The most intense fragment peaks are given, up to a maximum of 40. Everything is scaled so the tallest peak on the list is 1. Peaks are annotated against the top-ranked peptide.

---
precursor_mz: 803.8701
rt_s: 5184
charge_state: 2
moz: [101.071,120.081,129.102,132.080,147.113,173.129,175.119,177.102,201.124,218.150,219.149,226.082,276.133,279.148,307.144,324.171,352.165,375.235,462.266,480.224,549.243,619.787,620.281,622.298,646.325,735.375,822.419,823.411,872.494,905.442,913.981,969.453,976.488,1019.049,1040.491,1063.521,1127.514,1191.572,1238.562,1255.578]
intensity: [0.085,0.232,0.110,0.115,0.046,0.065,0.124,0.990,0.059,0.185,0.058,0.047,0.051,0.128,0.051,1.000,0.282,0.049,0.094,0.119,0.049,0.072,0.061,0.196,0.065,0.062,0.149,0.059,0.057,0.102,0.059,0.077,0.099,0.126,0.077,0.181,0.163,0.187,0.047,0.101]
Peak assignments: 101.071 imm Q, 120.081 imm F, 173.129 internal-SI-CO, 175.119 y1, 177.102 a1, 201.124 internal-SI, 276.133 internal-FQ, 324.171 a2, 352.165 b2, 375.235 y3, 462.266 y4, 480.224 b3, 549.243 b4-H2O, 620.281 b5-H2O, 622.298 y5, 735.375 y6, 822.419 y7, 969.453 y8, 976.488 y9-CH4SO, 1040.491 y9, 1063.521 y10-CH4SO, 1127.514 y10, 1191.572 y11-CH4SO, 1255.578 y11
Candidate: [Carbamidomethyl]-FFQSAM[Oxidation]SIC[Carbamidomethyl]SSLR
Probability correct: 0.70
Competing matches: another sequence or form (confidence 0.30)
Measured neutral mass: 1605.726 Da

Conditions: Species: Homo sapiens. Sample conditions: material: CD4+ T helper cells (TH0 culture); treatment: UV crosslinking; extract: oligo-dT RNA interactome capture eluate, RNase treated. Proteolysis was carried out with trypsin. Note that the data were acquired on Q Exactive HF with HCD fragmentation.